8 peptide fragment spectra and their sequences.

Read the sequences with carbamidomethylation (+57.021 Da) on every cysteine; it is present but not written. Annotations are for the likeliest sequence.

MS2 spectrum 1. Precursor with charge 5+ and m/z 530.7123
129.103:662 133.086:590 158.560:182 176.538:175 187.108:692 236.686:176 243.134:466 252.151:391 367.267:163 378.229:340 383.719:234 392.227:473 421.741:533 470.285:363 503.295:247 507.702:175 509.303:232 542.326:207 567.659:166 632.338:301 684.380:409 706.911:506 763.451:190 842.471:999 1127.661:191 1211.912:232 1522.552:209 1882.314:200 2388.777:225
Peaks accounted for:
- y4, 503.295
- y4^2+, 252.151
- y5 +E, 632.338
- y7 +PI, 842.471
- y7^2+, 421.741
- y9^2+ +KI, 542.326
- y12^2+ +ESI, 706.911
- y13^2+ +L, 763.451
- y13^3+, 509.303
- b6, 684.380
- b7^2+ +V, 392.227
- b7-17^2+, 383.719
- a2, 187.108
- int. LE, 243.134
- int. ARNK, 470.285
Best candidate: DVARNKVLEVLESIKIPIEAKRE
Conf.: high, 90%
Molecular formula: C117H205N33O36 | Calculated monoisotopic mass: 2648.5225 Da | Explained intensity: 63% | Protein: T-complex protein 1 subunit zeta (LOC113496326, A0A7E5VT10)

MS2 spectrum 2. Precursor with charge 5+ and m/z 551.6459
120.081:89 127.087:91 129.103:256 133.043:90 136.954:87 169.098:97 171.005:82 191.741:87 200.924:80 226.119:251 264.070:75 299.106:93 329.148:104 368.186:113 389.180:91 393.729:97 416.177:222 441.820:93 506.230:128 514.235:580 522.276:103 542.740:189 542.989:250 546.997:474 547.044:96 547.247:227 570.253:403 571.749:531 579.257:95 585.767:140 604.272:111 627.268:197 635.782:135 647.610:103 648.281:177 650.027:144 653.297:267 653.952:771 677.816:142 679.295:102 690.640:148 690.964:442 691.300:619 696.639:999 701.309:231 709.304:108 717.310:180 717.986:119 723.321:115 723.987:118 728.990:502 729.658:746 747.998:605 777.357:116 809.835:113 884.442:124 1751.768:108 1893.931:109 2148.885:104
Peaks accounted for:
- y5, 579.257
- y6^2+ +R, 368.186
- y8^2+ +YE, 514.235
- y9^2+ +D, 571.749
- y10^2+ +Q, 635.782
- y15^3+, 653.952
- y16^3+ +Q, 696.639
- y17^3+ +P, 728.990
- y18^3+ +G, 747.998
- b4, 416.177
- b6 +PG, 570.253
- y10-17^2+, 627.268
- b2-18, 226.119
- b8-18, 777.357
- b8-18^2+, 389.180
- b11-17^2+, 604.272
Best candidate: DKDGPGPQWRSEMQDYERSGREM
Conf.: very high, 98%
Molecular formula: C113H172N36O41S2 | Calculated monoisotopic mass: 2753.1922 Da | Explained intensity: 44% | Protein: Protein PRRC2C-like (LOC113493000, A0A7E5VE28)

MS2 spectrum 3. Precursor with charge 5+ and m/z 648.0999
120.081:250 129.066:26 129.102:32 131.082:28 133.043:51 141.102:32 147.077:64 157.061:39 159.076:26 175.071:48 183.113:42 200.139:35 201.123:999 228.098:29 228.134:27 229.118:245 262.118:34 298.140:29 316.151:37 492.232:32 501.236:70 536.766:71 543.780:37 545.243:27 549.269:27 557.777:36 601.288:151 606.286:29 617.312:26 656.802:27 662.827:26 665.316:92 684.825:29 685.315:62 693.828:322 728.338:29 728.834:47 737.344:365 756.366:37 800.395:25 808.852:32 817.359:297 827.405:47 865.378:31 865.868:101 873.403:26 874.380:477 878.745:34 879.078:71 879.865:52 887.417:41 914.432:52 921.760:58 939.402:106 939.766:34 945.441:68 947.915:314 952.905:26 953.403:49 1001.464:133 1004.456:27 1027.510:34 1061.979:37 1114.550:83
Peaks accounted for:
- y11^2+, 536.766
- y12^2+ +E, 601.288
- y13^2+ +Q, 665.316
- y14^2+ +G, 693.828
- y15^2+ +S, 737.344
- y16^2+ +C, 817.359
- y16^3+, 545.243
- y17^2+ +N, 874.380
- y18^2+ +F, 947.915
- y19^2+ +I, 1004.456
- y24^3+, 878.745
- y25^3+ +E, 921.760
- y26^3+ +A, 945.441
- b2 +DL, 229.118
- b3 +S, 316.151
- y13-17^2+, 656.802
- y14-18^2+, 684.825
- y14-17^2+, 685.315
- y15-18^2+, 728.338
- y15-17^2+, 728.834
- y16-17^2+, 808.852
- y17-18^2+, 865.378
- y17-17^2+, 865.868
- y18-17^2+, 939.402
- b3-18, 298.140
- b10-18^2+, 549.269
- b11-18^2+, 606.286
- b12-18^2+, 662.827
- b15-18^2+, 873.403
- a2, 201.123
- int. AG, 129.066
- int. SA-28, 131.082
- int. SS-28, 147.077
- int. SS-18, 157.061
- int. SA, 159.076
- int. SS, 175.071
- int. VQ-28, 200.139
- int. VQ, 228.134
- int. FN, 262.118
- immonium F, 120.081
- immonium C(cam), 133.043
- y24^3+ M+1, 879.078
Best candidate: DLSSAEERVQNIFNCSGQESSAGGRRASHS
Conf.: high, 90%
Molecular formula: C128H206N46O51S | Calculated monoisotopic mass: 3235.4661 Da | Explained intensity: 83% | Protein: Regulatory protein zeste (LOC113498421, A0A7E5W0Y7)

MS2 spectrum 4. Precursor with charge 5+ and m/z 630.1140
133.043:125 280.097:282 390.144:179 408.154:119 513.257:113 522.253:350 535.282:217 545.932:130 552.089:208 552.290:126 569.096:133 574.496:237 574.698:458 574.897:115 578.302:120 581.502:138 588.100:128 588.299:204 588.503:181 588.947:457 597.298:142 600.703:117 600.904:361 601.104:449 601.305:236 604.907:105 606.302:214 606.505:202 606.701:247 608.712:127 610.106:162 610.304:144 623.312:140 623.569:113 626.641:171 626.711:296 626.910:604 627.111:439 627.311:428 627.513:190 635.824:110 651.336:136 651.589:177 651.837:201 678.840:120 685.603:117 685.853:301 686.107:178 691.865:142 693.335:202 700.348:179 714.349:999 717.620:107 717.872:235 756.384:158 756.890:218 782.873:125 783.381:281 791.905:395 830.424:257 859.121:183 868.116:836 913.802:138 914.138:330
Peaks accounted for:
- y2 +CT, 280.097
- y3 +Q, 408.154
- y9^2+, 535.282
- y12^2+ +LAE, 691.865
- y13^2+ +E, 756.384
- y14^2+ +A, 791.905
- b13^2+, 714.349
- b14^2+ +H, 782.873
- b14^3+, 522.253
- b15^3+ +A, 545.932
- b16^3+ +E, 588.947
- b17^3+ +L, 626.641
- b19^3+ +AE, 693.335
- b23^3+, 830.424
- b24^3+ +L, 868.116
- b25^3+ +H, 913.802
- y3-18, 390.144
- precursor-17^5+, 626.711
- immonium C(cam), 133.043
- precursor-17^5+ M+1, 626.910
- precursor-17^5+ M+2, 627.111
- precursor-17^5+ M+3, 627.311
- y13^2+ M+1, 756.890
- b25^3+ M+1, 914.138
Best candidate: DELRAANEREATAHAELAEARALLHQCT
Conf.: high, 90%
Molecular formula: C129H212N44O46S | Calculated monoisotopic mass: 3145.5323 Da | Explained intensity: 51% | Protein: Protein Spindly (LOC113495390, A0A7E5VNI9)

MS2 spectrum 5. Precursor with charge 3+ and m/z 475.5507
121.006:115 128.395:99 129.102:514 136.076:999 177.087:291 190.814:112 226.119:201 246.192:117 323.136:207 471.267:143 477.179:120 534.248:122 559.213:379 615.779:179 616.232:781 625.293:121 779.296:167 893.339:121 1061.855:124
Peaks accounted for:
- y2 +TG, 177.087
- b5, 559.213
- b6 +G, 616.232
- b7 +Y, 779.296
- b8 +N, 893.339
- b11-18^2+, 615.779
- immonium Y, 136.076
Best candidate: DRGDDGYNNKITG
Conf.: high, 90%
Molecular formula: C57H89N19O24 | Calculated monoisotopic mass: 1423.6328 Da | Explained intensity: 59% | Protein: Kinesin-like protein (LOC113498683, A0A7E5W254)

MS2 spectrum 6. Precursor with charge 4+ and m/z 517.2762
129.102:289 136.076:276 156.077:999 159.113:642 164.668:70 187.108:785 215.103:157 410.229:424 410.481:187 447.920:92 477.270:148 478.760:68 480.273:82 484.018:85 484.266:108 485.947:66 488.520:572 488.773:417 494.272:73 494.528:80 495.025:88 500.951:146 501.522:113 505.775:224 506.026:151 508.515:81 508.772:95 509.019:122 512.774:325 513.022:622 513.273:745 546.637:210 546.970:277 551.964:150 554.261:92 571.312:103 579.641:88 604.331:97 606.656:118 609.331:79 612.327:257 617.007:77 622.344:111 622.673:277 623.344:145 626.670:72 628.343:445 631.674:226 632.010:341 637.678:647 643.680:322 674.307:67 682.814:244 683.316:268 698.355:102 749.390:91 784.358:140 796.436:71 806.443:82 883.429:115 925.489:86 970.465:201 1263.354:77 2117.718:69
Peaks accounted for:
- y1 +H, 156.077
- y6, 698.355
- y8 +NI, 925.489
- y14^3+, 546.637
- y17^4+ +VVD, 488.520
- b2 +DV, 215.103
- b10^2+, 571.312
- b13^2+ +NIE, 749.390
- b14^3+ +R, 551.964
- b17^3+ +IGS, 637.678
- a2, 187.108
- precursor-18^4+, 512.774
- precursor-17^4+, 513.022
- y17^4+ M+1, 488.773
- precursor-17^4+ M+1, 513.273
- y14^3+ M+1, 546.970
Best candidate: DVVDRRGSQKNIERIGSH
Conf.: high, 90%
Molecular formula: C84H144N32O29 | Calculated monoisotopic mass: 2065.0777 Da | Explained intensity: 45% | Protein: Titin isoform X1 (LOC113495447, A0A7E5VNR1)

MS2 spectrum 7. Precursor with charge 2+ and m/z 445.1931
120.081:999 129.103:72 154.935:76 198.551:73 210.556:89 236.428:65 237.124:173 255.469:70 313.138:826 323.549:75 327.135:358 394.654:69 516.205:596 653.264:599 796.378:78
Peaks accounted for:
- y2 +FA, 237.124
- b4, 516.205
- b5 +H, 653.264
- b5^2+, 327.135
- immonium F, 120.081
Best candidate: DREDHFA
Conf.: high, 90%
Molecular formula: C37H52N12O14 | Calculated monoisotopic mass: 888.3726 Da | Explained intensity: 65% | Protein: Pre-mRNA-processing-splicing factor 8 (LOC113502029, A0A7E5WFK0)

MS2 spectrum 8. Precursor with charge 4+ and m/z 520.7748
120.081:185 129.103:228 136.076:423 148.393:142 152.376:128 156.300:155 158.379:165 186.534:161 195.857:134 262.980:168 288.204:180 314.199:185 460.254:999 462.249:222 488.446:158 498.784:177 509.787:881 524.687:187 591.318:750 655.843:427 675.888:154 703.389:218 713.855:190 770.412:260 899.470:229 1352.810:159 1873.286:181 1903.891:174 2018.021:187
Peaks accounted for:
- y2 +LR, 288.204
- y8^2+, 460.254
- y9^2+ +V, 509.787
- y10^2+ +Y, 591.318
- y11^2+ +E, 655.843
- b7, 770.412
- b8 +E, 899.470
- immonium Y, 136.076
Best candidate: DKRAALDEYVSSTARELR
Conf.: high, 90%
Molecular formula: C87H146N28O31 | Calculated monoisotopic mass: 2079.0709 Da | Explained intensity: 53% | Protein: Kinesin-like protein Klp98A (LOC113504789, A0A7E5WQL2)

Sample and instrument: The origin of the sample is Trichoplusia ni. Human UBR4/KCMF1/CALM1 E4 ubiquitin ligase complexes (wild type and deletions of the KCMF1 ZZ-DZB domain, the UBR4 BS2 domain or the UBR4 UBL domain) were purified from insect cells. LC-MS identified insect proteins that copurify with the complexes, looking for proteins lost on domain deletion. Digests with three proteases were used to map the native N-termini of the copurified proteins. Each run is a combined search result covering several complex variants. Sample details: strain: High Five cells; material: purified recombinant human UBR4/KCMF1/CALM1 complex with copurified insect proteins; extract: HisTrap affinity and size-exclusion purification. Proteolytic enzyme: Asp-N. The mass spectrometer used was Orbitrap Exploris 480, with HCD as the fragmentation method.